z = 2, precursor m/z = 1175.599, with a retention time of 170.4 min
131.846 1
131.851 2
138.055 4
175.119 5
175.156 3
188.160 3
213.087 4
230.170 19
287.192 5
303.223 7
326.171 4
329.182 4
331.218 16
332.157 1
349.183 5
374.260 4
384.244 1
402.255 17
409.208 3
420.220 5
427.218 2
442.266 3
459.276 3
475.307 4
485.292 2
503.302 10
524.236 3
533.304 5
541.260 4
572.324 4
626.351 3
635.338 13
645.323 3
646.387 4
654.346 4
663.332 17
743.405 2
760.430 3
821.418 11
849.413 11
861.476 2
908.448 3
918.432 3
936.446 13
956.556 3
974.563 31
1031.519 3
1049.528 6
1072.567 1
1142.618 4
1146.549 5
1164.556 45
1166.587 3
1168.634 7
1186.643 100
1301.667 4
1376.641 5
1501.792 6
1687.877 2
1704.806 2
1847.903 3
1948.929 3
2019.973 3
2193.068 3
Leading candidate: [+229.1629]-TATC[+57.0215]WSLDPDLTNILASSR, probability 99%
Theoretical neutral mass: 2349.1838 Da; Share of listed intensity explained: 92%; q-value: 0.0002; Protein: Angiotensin-converting enzyme (ACE, P12821); Organism: Homo sapiens; Neutral mass: 2349.183 Da; Order not fixed by the main ion series: P9-D10
Explained peaks: y(1) = 175.119; internal-DP = 213.087; whole tag = 230.170; a(1) = 303.223; internal-LDP = 326.171; internal-LTN = 329.182; b(1) = 331.218; y(3)-NH3 = 332.157; y(3) = 349.183; a(2) = 374.260; b(2)-H2O = 384.244; b(2) = 402.255; y(4) = 420.220; internal-PDLT = 427.218; internal-LTNI = 442.266; a(3) = 475.307; b(3)-H2O = 485.292; b(3) = 503.302; y(5) = 533.304; internal-PDLTN = 541.260; a(4) = 635.338; b(4)-H2O = 645.323; y(6) = 646.387; internal-PDLTNI = 654.346; b(4) = 663.332; y(7)-NH3 = 743.405; y(7) = 760.430; a(5) = 821.418; b(5) = 849.413; y(8) = 861.476; a(6) = 908.448; b(6)-H2O = 918.432; b(6) = 936.446; y(9)-H2O = 956.556; y(9) = 974.563; b(7)-H2O = 1031.519; b(7) = 1049.528; y(10)-NH3 = 1072.567; b(8)-H2O = 1146.549; b(8) = 1164.556; p-H2O++ = 1166.587; y(11)-H2O = 1168.634; y(11) = 1186.643; y(12) = 1301.667; b(10) = 1376.641; y(14) = 1501.792; y(15) = 1687.877; b(13) = 1704.806; y(16) = 1847.903; y(17) = 1948.929; y(18) = 2019.973

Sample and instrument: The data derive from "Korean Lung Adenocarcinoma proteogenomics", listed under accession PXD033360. This one is from Homo sapiens. Sample details: material: lung tissue; clinical group: never-smoker lung adenocarcinoma without EGFR or ALK alteration; extract: tryptic peptides, high-pH reversed-phase fraction, global proteome; fraction: 3. Proteolytic enzyme: trypsin. Fragmentation was carried out by HCD, with Q Exactive as the instrument.